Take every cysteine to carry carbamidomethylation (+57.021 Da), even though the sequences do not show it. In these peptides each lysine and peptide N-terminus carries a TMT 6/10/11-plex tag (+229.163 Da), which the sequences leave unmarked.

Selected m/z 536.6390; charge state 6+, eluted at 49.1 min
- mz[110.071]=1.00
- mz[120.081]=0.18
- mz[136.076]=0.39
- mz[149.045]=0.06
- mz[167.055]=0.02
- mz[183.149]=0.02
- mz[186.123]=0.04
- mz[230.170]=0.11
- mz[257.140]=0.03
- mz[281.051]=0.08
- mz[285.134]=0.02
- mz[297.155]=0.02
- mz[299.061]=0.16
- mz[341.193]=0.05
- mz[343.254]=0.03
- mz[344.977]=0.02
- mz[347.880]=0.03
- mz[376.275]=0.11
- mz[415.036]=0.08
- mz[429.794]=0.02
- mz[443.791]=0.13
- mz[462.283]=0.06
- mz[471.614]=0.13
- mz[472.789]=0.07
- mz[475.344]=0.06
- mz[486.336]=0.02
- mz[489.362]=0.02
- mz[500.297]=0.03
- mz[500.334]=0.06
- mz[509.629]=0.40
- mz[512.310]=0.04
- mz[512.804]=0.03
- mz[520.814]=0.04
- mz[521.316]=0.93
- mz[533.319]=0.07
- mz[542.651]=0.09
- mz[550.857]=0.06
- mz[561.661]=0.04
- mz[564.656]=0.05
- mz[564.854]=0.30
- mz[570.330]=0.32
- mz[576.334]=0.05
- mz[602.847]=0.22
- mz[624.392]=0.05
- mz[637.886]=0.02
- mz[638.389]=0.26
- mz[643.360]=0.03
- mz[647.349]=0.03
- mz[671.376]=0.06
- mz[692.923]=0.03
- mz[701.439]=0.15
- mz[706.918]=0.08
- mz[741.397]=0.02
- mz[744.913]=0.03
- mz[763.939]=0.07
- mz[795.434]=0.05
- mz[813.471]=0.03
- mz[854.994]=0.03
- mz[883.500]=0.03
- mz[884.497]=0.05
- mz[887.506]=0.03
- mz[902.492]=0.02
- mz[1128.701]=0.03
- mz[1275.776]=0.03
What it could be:
* IKGEIEFHNVTFHYPSRPEVK 99%
Mods: only the fixed ones; Elemental formula: C141[13C]12H235N34[15N]3O38; Mass error: -0.1 ppm; Intensity explained: 78%; Cleavages seen: 16 of 20; Protein's organism: Mus musculus; Measured neutral mass: 3213.790 Da
Labelled peaks:
- mz[110.071]=1.00 imm H
- mz[120.081]=0.18 imm F
- mz[136.076]=0.39 imm Y
- mz[149.045]=0.06 ?
- mz[167.055]=0.02 ?
- mz[183.149]=0.02 ?
- mz[186.123]=0.04 ?
- mz[230.170]=0.11 tag ion
- mz[257.140]=0.03 internal-FH-CO
- mz[281.051]=0.08 ?
- mz[285.134]=0.02 internal-FH
- mz[297.155]=0.02 ?
- mz[299.061]=0.16 ?
- mz[341.193]=0.05 internal-PSR
- mz[343.254]=0.03 b1
- mz[344.977]=0.02 ?
- mz[347.880]=0.03 y7(3+)
- mz[376.275]=0.11 y1
- mz[415.036]=0.08 ?
- mz[429.794]=0.02 ?
- mz[443.791]=0.13 b4(2+)
- mz[462.283]=0.06 ?
- mz[471.614]=0.13 b8(3+)
- mz[472.789]=0.07 y6(2+)
- mz[475.344]=0.06 y2
- mz[486.336]=0.02 ?
- mz[489.362]=0.02 ?
- mz[500.297]=0.03 ?
- mz[500.334]=0.06 b5(2+)
- mz[509.629]=0.40 b9(3+)
- mz[512.310]=0.04 y7-H2O(2+)
- mz[512.804]=0.03 y7-NH3(2+)
- mz[520.814]=0.04 ?
- mz[521.316]=0.93 y7(2+)
- mz[533.319]=0.07 ?
- mz[542.651]=0.09 b10(3+)
- mz[550.857]=0.06 ?
- mz[561.661]=0.04 ?
- mz[564.656]=0.05 ?
- mz[564.854]=0.30 b6(2+)
- mz[570.330]=0.32 ?
- mz[576.334]=0.05 b11(3+)
- mz[602.847]=0.22 y8(2+)
- mz[624.392]=0.05 ?
- mz[637.886]=0.02 ?
- mz[638.389]=0.26 b7(2+)
- mz[643.360]=0.03 ?
- mz[647.349]=0.03 y14(3+)
- mz[671.376]=0.06 y9(2+)
- mz[692.923]=0.03 ?
- mz[701.439]=0.15 y4
- mz[706.918]=0.08 b8(2+)
- mz[741.397]=0.02 ?
- mz[744.913]=0.03 y10(2+)
- mz[763.939]=0.07 b9(2+)
- mz[795.434]=0.05 y11(2+)
- mz[813.471]=0.03 b10(2+)
- mz[854.994]=0.03 b11-H2O(2+)
- mz[883.500]=0.03 ?
- mz[884.497]=0.05 ?
- mz[887.506]=0.03 ?
- mz[902.492]=0.02 ?
- mz[1128.701]=0.03 b6
- mz[1275.776]=0.03 b7

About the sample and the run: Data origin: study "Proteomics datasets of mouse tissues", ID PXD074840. The sample material stems from Mus musculus. Sample details: strain: C57BL/6N; sex: male and female mixed in TMT set. The proteins were cleaved with trypsin. Run on Orbitrap Exploris 240, fragmented with HCD.